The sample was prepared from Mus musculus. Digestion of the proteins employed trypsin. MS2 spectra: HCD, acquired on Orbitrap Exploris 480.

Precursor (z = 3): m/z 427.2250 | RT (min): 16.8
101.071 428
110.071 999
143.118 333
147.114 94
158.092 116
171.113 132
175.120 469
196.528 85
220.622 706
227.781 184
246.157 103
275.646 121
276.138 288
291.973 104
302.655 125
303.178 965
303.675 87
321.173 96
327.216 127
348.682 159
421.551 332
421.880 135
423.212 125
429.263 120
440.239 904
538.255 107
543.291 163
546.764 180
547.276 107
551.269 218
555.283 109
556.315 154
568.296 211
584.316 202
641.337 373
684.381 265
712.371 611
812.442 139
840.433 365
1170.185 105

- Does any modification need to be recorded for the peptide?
  None.

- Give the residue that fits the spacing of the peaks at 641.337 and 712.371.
  With a residue mass of 71.037, alanine (A) matches the gap of 71.034.

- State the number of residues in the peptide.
  Residue count: 12.

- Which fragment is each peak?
  y1+	175.120
y2+	246.157
y3+	303.178
y4+	440.239
y4++	220.622
y5+	568.296
y7++	348.682
y10++	555.283
b2+	171.113
b3+	327.216
b5+	584.316
b6+	641.337
b6++	321.173
b7+	712.371
b8+	840.433
y1-NH3+	158.092
y4-NH3+	423.212
y5-NH3+	551.269
y5-NH3++	276.138
y10-NH3++	546.764
a2+	143.118
a7+	684.381
a8+	812.442
precursor-NH3+++	421.551
immonium Q	101.071
immonium H	110.071

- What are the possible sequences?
  AVRQEGAQHGAR
Assignment confidence: 99%
Lower-ranked matches: none

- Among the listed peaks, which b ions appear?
  b2, b3, b5, b6, b7 and b8.